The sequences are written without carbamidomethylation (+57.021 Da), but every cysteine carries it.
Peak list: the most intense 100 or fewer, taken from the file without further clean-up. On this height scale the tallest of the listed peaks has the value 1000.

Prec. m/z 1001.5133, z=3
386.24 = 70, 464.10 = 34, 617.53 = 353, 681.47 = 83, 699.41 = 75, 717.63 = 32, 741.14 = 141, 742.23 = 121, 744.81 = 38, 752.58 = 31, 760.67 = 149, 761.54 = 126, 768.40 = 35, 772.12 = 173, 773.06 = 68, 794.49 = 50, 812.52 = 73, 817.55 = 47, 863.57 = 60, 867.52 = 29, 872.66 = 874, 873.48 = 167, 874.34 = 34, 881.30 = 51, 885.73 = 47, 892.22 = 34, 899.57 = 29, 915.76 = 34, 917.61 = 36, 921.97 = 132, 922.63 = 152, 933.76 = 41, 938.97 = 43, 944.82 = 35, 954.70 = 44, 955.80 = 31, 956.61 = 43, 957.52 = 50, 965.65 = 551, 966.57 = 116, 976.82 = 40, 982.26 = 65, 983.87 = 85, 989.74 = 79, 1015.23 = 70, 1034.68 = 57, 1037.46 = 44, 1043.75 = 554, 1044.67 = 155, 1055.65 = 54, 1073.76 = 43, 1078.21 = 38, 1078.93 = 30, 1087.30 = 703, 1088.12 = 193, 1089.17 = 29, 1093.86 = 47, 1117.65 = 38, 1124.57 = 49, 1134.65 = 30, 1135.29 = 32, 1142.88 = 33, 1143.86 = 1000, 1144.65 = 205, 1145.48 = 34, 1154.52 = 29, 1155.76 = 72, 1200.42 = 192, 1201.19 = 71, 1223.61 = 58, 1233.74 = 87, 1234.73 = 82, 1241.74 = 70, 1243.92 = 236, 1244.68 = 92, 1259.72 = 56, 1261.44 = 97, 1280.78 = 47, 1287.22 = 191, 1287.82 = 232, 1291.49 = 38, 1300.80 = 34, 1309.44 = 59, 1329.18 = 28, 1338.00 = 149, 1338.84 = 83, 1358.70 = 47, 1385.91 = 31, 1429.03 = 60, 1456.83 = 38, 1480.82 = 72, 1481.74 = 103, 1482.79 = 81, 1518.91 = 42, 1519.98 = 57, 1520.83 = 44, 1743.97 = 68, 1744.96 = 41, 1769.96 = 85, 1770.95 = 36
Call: LGSATSSILSGVSVPTGHAYYHSSGTVPAAK, probability 99%
Modified residues: none; Elemental formula: C132H208N36O44; Calculated mass: 3001.5145 Da; Precursor mass error: +1.2 ppm; Bond coverage: 13 of 30; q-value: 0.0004; Source protein: Uncharacterized protein (CHLRE_12g551350v5, A0A2K3D657); Neutral mass: 3001.518 Da; Order not fixed by the main ion series: L1-A4, S7-I8, P15-A19, Y21-V27, P28-K31
What each peak is:
m/z 386.24: y4
m/z 1117.65: y11
m/z 1280.78: y12
m/z 1743.97: y17
m/z 872.66: y17++
m/z 921.97: y18++
m/z 965.65: y19++
m/z 1015.23: y20++
m/z 1043.75: y21++
m/z 1087.30: y22++
m/z 1143.86: y23++
m/z 1243.92: y25++
m/z 1287.22: y26++
m/z 1338.00: y27++
m/z 917.61: b10
m/z 1073.76: b12
m/z 699.41: b8-H2O
m/z 812.52: b9-H2O
m/z 1055.65: b12-H2O
m/z 1241.74: b14-H2O
m/z 1200.42: y24++ or b25-H2O++
m/z 1744.96: y17 isotope

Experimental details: Source species: Chlamydomonas reinhardtii. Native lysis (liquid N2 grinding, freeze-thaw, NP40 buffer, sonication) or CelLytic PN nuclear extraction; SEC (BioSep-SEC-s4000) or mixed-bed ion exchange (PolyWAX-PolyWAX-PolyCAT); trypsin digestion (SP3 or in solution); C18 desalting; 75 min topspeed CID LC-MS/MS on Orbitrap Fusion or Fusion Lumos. Sample conditions: run type: fraction series; strain: UTEX 2337 (cell wall-less); material: whole cells; extract: nuclear extract (CelLytic PN kit); method: size exclusion fractionation (BioSep-SEC-s4000), Orbitrap Fusion; fraction: 27. The proteins had been digested by trypsin. Fragment masses are of low resolution, good to about 0.5 m/z.